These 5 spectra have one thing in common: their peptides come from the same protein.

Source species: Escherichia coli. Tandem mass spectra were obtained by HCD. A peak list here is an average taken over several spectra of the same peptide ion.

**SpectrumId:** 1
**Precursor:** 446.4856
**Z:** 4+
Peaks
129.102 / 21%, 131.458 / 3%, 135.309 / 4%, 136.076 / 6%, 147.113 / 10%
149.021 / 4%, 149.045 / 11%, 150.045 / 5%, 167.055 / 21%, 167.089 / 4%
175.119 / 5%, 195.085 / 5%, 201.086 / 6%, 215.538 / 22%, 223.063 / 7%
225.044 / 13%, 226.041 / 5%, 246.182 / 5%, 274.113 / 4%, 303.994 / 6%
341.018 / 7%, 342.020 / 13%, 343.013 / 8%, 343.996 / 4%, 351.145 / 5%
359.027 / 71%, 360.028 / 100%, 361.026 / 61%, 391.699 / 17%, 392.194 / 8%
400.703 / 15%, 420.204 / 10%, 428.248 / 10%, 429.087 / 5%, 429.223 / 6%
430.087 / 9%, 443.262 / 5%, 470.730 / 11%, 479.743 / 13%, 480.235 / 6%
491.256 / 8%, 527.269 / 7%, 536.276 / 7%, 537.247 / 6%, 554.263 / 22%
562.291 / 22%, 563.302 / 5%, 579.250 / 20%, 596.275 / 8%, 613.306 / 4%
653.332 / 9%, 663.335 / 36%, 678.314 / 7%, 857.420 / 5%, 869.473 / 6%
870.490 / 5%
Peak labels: y6 (663.335); y5 (562.291); y7-18^2 (391.699); y7^2 (400.703); y9^2 (479.743); y9-18^2 (470.730); y8-18^2 (420.204); y7-17^2 (392.194); b6-17 (596.275); y4 (491.256); y10-18^2 (527.269); y10^2 (536.276); y8^2 (429.223); y5 iso1 (563.302); y8 (857.420); y1 (175.119); b6 (613.306)
Sequence: NGGRLDVLTGHTATNTR, 0.99

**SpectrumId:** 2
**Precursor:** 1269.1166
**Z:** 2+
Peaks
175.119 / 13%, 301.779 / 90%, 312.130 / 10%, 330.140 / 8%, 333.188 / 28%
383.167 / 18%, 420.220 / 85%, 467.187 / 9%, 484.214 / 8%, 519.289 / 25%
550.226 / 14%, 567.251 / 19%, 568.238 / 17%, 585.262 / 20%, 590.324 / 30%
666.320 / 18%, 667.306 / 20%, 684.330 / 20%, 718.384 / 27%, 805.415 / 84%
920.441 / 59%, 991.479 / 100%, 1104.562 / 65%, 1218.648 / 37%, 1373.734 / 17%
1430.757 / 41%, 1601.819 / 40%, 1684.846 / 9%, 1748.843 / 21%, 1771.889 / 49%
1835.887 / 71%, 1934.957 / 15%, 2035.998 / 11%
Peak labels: y11 (991.479); y4 (420.220); y9 (805.415); y20 (1835.887); y12 (1104.562); y10 (920.441); y20-64 (1771.889); y16 (1430.757); y18 (1601.819); y6 (590.324); y3 (333.188); y8 (718.384); y5 (519.289); y19 (1748.843); b7-18 (585.262); b8-18 (684.330); b5-18 (383.167); y15 (1373.734); y21 (1934.957); y1 (175.119); y22 (2035.998); b4-18 (312.130); y19-64 (1684.846); b6-18 (484.214); b4 (330.140)
Sequence: NGGTATTVSM(ox)GNGGVLLADSGAAVSGTR, 0.99

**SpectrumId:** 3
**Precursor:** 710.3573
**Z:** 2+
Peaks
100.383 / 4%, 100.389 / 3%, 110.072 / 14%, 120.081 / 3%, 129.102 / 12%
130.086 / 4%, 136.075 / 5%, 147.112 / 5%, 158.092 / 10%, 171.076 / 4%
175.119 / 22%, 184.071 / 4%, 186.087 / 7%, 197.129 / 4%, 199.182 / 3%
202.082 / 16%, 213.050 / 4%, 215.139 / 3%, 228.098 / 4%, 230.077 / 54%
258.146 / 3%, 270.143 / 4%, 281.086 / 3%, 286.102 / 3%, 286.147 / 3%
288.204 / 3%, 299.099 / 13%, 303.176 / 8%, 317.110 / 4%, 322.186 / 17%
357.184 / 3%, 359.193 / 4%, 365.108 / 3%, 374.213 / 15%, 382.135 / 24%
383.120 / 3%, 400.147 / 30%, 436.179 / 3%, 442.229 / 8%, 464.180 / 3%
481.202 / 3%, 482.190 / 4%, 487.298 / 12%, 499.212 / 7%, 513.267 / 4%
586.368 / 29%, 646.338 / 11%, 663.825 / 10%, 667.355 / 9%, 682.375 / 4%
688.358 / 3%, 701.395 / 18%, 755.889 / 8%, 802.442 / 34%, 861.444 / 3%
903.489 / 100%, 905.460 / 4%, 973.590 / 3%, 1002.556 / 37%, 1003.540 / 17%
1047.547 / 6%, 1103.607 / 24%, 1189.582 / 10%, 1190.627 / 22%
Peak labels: y8 (903.489); b2 (230.077); y9 (1002.556); y7 (802.442); b4-18 (400.147); y5 (586.368); y10 (1103.607); y1 (175.119); y11 (1190.627); y6 (701.395); a2 (202.082); y3 (374.213); b3-18 (299.099); y4 (487.298); y1-17 (158.092); y2 (303.176); b5-18 (499.212); b3 (317.110); b2-17 (213.050); y2-17 (286.147); y3-17 (357.184)
Sequence: NDSTVTTDVIAQR, 0.99

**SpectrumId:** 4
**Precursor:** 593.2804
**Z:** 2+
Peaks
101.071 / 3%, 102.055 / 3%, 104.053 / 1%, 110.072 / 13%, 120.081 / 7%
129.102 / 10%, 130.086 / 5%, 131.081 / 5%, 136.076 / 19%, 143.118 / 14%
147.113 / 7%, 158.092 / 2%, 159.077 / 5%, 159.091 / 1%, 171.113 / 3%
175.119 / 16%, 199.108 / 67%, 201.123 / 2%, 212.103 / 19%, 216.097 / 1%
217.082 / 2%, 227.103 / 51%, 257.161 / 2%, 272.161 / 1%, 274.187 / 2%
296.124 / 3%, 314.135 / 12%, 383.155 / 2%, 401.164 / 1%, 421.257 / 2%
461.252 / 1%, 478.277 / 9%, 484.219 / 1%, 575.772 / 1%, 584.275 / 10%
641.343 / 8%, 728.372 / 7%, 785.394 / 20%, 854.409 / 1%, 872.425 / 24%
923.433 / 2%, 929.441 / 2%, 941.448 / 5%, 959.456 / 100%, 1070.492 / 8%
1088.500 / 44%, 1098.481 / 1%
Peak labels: y9 (959.456); a2 (199.108); b2 (227.103); y10 (1088.500); y8 (872.425); y7 (785.394); immonium Y (136.076); y1 (175.119); b3 (314.135); p-18^2 (584.275); y4 (478.277); y10-18 (1070.492); y5 (641.343); y6 (728.372); immonium F (120.081); y9-18 (941.448); b3-18 (296.124); immonium E (102.055); y2-17 (257.161); y2 (274.187); b4-18 (383.155); y3 (421.257); y1-17 (158.092); ES internal (217.082); y8-18 (854.409); y4-17 (461.252); b4 (401.164)
Sequence: PESSGSYGFVR, 0.99

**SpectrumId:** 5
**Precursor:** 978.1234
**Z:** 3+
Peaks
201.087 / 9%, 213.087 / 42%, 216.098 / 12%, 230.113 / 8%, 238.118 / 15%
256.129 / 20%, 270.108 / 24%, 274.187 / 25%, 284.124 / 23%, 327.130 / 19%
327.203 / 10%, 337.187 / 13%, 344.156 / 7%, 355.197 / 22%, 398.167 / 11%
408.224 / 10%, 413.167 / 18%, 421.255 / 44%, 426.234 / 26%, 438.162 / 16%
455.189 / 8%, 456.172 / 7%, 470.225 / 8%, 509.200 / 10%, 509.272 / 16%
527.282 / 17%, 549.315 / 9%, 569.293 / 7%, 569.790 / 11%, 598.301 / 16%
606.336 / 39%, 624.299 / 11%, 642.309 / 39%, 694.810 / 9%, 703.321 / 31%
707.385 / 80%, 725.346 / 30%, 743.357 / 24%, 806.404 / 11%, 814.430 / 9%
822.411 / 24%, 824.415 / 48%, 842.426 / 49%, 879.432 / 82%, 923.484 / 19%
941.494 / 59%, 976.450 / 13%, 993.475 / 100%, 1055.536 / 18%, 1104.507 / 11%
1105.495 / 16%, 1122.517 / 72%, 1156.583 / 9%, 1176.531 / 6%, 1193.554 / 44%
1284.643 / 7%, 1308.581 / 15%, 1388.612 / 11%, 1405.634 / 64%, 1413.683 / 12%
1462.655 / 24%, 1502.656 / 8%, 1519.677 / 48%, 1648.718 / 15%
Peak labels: y9 (993.475); y8 (879.432); y6 (707.385); y10 (1122.517); y13 (1405.634); b10 (941.494); b9 (842.426); b9-18 (824.415); y15 (1519.677); y11 (1193.554); y3 (421.255); PD internal (213.087); y5 (606.336); b7 (642.309); y13^2 (703.321); b8-18 (725.346); b5 (426.234); y2 (274.187); GPD internal (270.108); y7 (822.411); b8 (743.357); y14 (1462.655); PDA internal (284.124); b4 (355.197); b3 (256.129); GGPD internal (327.130); b10-18 (923.484); b11 (1055.536); PDAE internal (413.167); b6 (527.282); y10-17 (1105.495); b6-18 (509.272); y16 (1648.718); b3-18 (238.118); y12 (1308.581); b4-18 (337.187); y9-17 (976.450); b15 (1413.683); NT internal (216.098); b7-18 (624.299); y10-18 (1104.507); y13-17 (1388.612); b5-18 (408.224); a4 (327.203); y13-17^2 (694.810); AE internal (201.087); y4 (549.315); b12 (1156.583); a9 (814.430); y15-17 (1502.656); TGA internal (230.113); NTGA internal (344.156); b14 (1284.643); y11-17 (1176.531)
Sequence: PGTVATDTVVNTGAEGGPDAENGDTGQFVR, 0.99

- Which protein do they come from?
  Antigen 43 (flu, P39180).

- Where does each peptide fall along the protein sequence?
  PGTVATDTVVNTGAEGGPDAENGDTGQFVR (179-208), NGGRLDVLTGHTATNTR (345-361), NGGTATTVSMGNGGVLLADSGAAVSGTR (372-399), NDSTVTTDVIAQR (522-534), PESSGSYGFVR (767-777).

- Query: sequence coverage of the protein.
  99 of 1039 residues (10%).